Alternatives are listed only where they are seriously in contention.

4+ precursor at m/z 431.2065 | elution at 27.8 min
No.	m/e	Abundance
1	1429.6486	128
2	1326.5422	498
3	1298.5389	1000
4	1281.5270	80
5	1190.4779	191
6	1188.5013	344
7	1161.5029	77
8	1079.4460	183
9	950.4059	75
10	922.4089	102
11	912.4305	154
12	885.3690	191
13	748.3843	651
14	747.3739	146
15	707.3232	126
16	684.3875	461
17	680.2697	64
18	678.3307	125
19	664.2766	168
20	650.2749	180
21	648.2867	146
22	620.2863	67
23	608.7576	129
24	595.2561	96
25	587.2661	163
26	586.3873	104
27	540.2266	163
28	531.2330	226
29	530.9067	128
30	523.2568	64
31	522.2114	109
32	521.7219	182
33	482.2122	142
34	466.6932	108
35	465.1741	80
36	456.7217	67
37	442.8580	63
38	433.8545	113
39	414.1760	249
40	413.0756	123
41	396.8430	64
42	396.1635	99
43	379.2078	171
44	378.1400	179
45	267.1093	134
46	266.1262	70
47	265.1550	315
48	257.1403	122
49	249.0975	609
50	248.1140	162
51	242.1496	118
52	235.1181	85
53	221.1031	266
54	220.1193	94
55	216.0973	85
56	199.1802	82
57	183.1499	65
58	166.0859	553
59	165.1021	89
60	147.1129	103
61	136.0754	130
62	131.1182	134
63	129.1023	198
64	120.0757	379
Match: LQHESQSPHEFHVF [0.90]
Modified residues: none; Formula: C78H108N22O23; Matched intensity: 13%; Bond coverage: 6 of 13; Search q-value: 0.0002; Organism: Sordaria macrospora; Precursor neutral mass: 1720.797 Da; Peptide ends: one end was not made by the enzyme; Residues the ladder does not order: L1-Q2, E4-S7, P8-E10, F11-H12
Peaks accounted for: {"166.0859": "y1+", "265.1550": "y2+", "912.4305": "y7+", "456.7217": "y7++", "242.1496": "b2+", "379.2078": "b3+", "587.2661": "b10++"}

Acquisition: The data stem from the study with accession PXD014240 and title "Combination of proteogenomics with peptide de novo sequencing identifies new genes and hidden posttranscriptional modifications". Source species: Sordaria macrospora. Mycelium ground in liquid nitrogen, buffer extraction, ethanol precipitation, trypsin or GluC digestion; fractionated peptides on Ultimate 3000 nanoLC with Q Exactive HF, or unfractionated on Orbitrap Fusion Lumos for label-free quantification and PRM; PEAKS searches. Sample conditions: strain: R19027 (wild type); genotype: wild type; genome: PRJNA391581; material: mycelium; time: 7 days; medium: BMM liquid medium; method: trypsin digestion, pH 8. The protease here was trypsin.